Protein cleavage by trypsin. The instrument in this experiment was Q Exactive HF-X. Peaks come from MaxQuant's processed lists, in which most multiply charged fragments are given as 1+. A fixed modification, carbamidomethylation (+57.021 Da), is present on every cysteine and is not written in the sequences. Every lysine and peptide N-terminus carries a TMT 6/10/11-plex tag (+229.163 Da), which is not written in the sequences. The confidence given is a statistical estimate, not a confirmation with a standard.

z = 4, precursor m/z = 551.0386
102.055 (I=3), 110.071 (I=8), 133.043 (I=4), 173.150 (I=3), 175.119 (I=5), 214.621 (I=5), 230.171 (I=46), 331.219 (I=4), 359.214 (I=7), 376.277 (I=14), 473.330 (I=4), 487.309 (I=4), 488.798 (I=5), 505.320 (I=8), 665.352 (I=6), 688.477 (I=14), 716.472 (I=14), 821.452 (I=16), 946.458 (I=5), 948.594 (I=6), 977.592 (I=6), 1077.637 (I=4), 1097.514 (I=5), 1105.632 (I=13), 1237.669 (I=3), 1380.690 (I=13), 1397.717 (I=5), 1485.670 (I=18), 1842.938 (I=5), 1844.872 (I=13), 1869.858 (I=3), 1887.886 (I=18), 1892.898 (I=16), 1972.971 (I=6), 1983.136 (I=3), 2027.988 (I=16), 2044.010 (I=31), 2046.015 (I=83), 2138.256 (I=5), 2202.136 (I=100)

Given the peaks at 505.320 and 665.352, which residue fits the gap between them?
A difference of 160.032 is observed; it matches cysteine (C) with carbamidomethylation, residue mass 160.031.

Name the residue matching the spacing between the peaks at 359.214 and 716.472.
Spacing 357.258 -> lysine (K) with a TMT 6/10/11-plex tag, residue mass 357.258.

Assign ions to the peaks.
230.17 is tag ion; 1485.67 is y9; 821.45 is y4; 376.28 is y1; 688.48 is a2; 716.47 is b2; 1105.63 is b5; 1380.69 is b7; 505.32 is y2; 359.21 is b1; 665.35 is y3; 1842.94 is y10; 488.80 is b4++; 133.04 is immonium C(cam); 1077.64 is a5; 487.31 is y2-H2O; 331.22 is a1; 102.06 is immonium E

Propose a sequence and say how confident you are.
EKPYECDRCEK, probability 99%

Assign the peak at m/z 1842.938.
The ion y10 gives the peak at m/z 1842.938; it corresponds to the last 10 residues (KPYECDRCEK), charge 1+.

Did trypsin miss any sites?
1 (after R8).